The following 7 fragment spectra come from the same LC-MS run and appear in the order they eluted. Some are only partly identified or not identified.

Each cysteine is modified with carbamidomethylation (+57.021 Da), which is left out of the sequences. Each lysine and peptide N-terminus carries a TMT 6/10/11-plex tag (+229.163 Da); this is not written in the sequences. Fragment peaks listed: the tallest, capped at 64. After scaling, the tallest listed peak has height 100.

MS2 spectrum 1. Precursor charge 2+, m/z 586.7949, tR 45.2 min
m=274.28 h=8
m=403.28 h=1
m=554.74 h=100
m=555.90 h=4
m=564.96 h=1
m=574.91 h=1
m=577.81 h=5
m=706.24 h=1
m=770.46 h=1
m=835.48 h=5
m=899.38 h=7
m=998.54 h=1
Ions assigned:
| m/z | ion |
|---|---|
| 274.28 | y2 |
| 403.28 | y3 |
| 770.46 | b4 |
| 899.38 | b5 |
| 998.54 | b6 |
| 577.81 | p-H2O 2+ |
Suggested sequence: YTM[+15.9949]EEVR 90%
Modified residues: oxidation on M3; Monoisotopic mass: 1171.5746 Da; Share of listed intensity explained: 18%

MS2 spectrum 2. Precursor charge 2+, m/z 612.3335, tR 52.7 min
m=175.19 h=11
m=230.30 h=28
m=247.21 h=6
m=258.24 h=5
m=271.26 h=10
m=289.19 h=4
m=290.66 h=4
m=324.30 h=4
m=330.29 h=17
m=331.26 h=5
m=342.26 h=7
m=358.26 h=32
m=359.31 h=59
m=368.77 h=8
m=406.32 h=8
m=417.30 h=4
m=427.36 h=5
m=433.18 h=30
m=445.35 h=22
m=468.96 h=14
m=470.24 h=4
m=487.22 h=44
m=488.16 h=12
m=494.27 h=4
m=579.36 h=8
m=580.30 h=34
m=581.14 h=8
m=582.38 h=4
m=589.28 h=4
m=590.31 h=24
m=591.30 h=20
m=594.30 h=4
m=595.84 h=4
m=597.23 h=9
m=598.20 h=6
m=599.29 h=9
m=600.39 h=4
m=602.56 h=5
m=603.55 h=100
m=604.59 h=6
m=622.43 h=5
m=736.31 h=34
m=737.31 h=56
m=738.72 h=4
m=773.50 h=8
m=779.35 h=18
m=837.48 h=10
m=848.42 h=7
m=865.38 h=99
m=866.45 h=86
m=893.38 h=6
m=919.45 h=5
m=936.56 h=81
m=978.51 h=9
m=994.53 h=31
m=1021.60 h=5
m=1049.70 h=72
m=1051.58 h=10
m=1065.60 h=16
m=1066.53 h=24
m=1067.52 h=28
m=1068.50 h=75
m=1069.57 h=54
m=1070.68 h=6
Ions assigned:
| m/z | ion |
|---|---|
| 175.19 | y1 |
| 359.31 | y3 |
| 779.35 | y6 |
| 866.45 | y7 |
| 358.26 | b1 |
| 445.35 | b2 |
| 736.31 | b4 |
| 865.38 | b5 |
| 936.56 | b6 |
| 1049.70 | b7 |
| 271.26 | y2-NH3 |
| 342.26 | y3-NH3 |
| 470.24 | y4-H2O |
| 599.29 | y5-NH3 |
| 427.36 | b2-H2O |
| 590.31 | b3-H2O |
| 919.45 | b6-NH3 |
| 330.29 | a1 |
| 417.30 | a2 |
| 580.30 | a3 |
| 837.48 | a5 |
| 1021.60 | a7 |
| 603.55 | p-H2O 2+ |
| 600.39 | y5-NH3 M+1 |
Suggested sequence: QSYQEALR 99%
Modified residues: only the fixed ones; Monoisotopic mass: 1222.6509 Da; Share of listed intensity explained: 56%

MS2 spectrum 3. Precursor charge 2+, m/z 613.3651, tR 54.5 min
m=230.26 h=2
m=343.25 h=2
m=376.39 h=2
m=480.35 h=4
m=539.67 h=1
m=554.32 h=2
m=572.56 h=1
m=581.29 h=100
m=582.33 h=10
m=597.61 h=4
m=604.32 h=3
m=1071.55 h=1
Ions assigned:
| m/z | ion |
|---|---|
| 376.39 | y1 |
| 604.32 | p-H2O 2+ |
Suggested sequence: ATSTM[+15.9949]LK 60%

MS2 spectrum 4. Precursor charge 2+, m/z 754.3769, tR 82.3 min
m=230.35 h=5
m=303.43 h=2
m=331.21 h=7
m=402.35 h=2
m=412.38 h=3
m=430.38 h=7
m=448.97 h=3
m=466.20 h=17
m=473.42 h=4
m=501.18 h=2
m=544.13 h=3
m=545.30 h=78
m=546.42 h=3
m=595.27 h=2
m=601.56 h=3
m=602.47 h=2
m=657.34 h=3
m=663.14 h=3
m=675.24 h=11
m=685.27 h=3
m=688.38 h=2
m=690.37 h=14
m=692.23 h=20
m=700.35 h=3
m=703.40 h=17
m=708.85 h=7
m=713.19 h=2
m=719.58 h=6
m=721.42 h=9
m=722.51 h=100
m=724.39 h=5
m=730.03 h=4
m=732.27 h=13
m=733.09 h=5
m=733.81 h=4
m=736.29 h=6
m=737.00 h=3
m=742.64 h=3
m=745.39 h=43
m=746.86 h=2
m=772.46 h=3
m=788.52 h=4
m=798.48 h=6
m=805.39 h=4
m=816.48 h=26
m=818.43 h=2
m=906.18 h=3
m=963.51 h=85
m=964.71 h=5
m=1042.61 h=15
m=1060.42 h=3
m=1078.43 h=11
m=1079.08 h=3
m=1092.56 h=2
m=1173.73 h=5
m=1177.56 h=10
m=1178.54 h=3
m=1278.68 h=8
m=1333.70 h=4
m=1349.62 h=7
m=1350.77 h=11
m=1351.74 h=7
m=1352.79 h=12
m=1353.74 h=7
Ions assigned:
| m/z | ion |
|---|---|
| 466.20 | y3 |
| 595.27 | y4 |
| 692.23 | y5 |
| 805.39 | y6 |
| 963.51 | y8 |
| 1078.43 | y9 |
| 1177.56 | y10 |
| 331.21 | b1 |
| 430.38 | b2 |
| 545.30 | b3 |
| 703.40 | b5 |
| 816.48 | b6 |
| 1042.61 | b8 |
| 1173.73 | b9 |
| 1333.70 | b10 |
| 675.24 | y5-NH3 |
| 1060.42 | y9-H2O |
| 412.38 | b2-H2O |
| 798.48 | b6-H2O |
| 402.35 | a2 |
| 788.52 | a6 |
| 745.39 | p-H2O 2+ |
| 546.42 | b3 M+1 |
| 1178.54 | y10 M+1 |
Suggested sequence: TVDGTLPEMCR 99%
Modified residues: only the fixed ones; Monoisotopic mass: 1506.7373 Da; Share of listed intensity explained: 57%

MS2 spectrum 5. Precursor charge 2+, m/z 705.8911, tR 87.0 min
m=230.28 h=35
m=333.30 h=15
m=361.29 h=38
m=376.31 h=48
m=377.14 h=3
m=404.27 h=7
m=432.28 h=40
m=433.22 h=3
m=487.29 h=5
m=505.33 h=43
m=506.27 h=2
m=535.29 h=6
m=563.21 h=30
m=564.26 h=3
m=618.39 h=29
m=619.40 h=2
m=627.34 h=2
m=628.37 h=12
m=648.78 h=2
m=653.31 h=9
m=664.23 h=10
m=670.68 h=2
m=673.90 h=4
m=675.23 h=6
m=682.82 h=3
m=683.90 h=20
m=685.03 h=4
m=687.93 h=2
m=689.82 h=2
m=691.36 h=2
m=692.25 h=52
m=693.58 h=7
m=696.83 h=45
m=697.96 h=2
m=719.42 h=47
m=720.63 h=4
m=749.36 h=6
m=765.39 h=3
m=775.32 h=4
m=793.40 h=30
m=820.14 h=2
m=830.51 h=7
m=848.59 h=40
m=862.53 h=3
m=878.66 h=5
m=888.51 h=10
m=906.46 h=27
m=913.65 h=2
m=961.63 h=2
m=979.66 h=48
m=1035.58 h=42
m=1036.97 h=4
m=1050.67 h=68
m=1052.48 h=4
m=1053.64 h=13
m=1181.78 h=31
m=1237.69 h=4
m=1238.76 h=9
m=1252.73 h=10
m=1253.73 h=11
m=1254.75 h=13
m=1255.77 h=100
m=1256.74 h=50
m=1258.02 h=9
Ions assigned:
| m/z | ion |
|---|---|
| 376.31 | y1 |
| 505.33 | y2 |
| 618.39 | y3 |
| 719.42 | y4 |
| 848.59 | y5 |
| 979.66 | y6 |
| 1050.67 | y7 |
| 361.29 | b1 |
| 432.28 | b2 |
| 563.21 | b3 |
| 692.25 | b4 |
| 793.40 | b5 |
| 906.46 | b6 |
| 1035.58 | b7 |
| 487.29 | y2-H2O |
| 830.51 | y5-H2O |
| 961.63 | y6-H2O |
| 775.32 | b5-H2O |
| 888.51 | b6-H2O |
| 333.30 | a1 |
| 404.27 | a2 |
| 535.29 | a3 |
| 765.39 | a5 |
| 696.83 | p-H2O 2+ |
| 377.14 | y1 M+1 |
| 433.22 | b2 M+1 |
| 506.27 | y2 M+1 |
| 564.26 | b3 M+1 |
| 619.40 | y3 M+1 |
Suggested sequence: MAMETIEK 99%
Modified residues: only the fixed ones; Monoisotopic mass: 1409.7664 Da; Share of listed intensity explained: 63%

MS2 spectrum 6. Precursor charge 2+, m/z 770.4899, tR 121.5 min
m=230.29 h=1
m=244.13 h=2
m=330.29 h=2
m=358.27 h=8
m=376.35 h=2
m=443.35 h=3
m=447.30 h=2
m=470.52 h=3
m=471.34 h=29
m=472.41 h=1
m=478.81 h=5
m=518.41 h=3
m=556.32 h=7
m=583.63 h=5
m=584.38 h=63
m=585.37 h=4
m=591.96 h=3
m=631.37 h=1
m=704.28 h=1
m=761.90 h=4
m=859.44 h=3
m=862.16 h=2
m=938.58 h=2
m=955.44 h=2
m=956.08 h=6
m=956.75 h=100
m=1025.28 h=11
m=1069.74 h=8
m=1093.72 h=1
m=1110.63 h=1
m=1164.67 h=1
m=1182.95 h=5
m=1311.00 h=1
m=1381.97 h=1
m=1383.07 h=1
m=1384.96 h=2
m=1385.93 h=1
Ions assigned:
| m/z | ion |
|---|---|
| 376.35 | y1 |
| 447.30 | y2 |
| 518.41 | y3 |
| 859.44 | y6 |
| 956.75 | y7 |
| 478.81 | y7 2+ |
| 1069.74 | y8 |
| 1182.95 | y9 |
| 591.96 | y9 2+ |
| 471.34 | b2 |
| 584.38 | b3 |
| 1093.72 | b8 |
| 330.29 | a1 |
| 443.35 | a2 |
| 556.32 | a3 |
| 472.41 | b2 M+1 |
| 585.37 | b3 M+1 |
Suggested sequence: QLIPPMLAAK 99%
Modified residues: only the fixed ones; Monoisotopic mass: 1538.9624 Da; Share of listed intensity explained: 81%

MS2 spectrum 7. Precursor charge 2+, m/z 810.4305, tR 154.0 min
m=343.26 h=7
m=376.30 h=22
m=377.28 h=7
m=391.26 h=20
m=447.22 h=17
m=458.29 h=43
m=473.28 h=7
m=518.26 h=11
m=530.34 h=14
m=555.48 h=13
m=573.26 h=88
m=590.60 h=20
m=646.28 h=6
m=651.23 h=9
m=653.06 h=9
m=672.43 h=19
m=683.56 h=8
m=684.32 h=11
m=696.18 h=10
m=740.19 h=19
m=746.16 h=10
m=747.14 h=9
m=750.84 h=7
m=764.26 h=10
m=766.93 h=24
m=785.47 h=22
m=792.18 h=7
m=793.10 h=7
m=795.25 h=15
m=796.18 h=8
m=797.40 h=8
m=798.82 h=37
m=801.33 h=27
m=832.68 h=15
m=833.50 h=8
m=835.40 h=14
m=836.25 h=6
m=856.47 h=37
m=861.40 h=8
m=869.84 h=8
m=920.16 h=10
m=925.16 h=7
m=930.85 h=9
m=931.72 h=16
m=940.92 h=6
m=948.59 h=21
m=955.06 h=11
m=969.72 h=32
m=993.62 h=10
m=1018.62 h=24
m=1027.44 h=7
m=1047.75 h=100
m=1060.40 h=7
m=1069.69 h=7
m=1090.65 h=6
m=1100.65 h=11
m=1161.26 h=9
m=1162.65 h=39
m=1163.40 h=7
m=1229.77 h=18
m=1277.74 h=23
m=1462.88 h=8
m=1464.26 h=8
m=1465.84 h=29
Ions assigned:
| m/z | ion |
|---|---|
| 391.26 | y3 |
| 651.23 | y5 |
| 764.26 | y6 |
| 835.40 | y7 |
| 948.59 | y8 |
| 1047.75 | y9 |
| 1162.65 | y10 |
| 1277.74 | y11 |
| 343.26 | b1 |
| 458.29 | b2 |
| 573.26 | b3 |
| 672.43 | b4 |
| 785.47 | b5 |
| 856.47 | b6 |
| 969.72 | b7 |
| 1100.65 | b8 |
| 1229.77 | b9 |
| 555.48 | b3-H2O |
| 801.33 | p-H2O 2+ |
| 836.25 | y7 M+1 |
Suggested sequence: LDDVLALMESER 99%
Modified residues: only the fixed ones; Monoisotopic mass: 1618.8439 Da; Share of listed intensity explained: 52%

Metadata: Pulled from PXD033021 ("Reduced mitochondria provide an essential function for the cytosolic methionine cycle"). Species sampled: Paratrimastix pyriformis. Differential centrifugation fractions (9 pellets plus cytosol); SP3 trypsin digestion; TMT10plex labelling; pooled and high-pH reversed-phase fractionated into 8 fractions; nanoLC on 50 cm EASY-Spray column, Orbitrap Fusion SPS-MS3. Conditions of this sample: material: cells; tmt channels: differential centrifugation subcellular fractions (LOPIT). Proteins were digested with trypsin. Spectra were acquired by CID fragmentation; the instrument was Orbitrap Fusion. Low-resolution MS/MS; allow 0.5 m/z on fragment masses.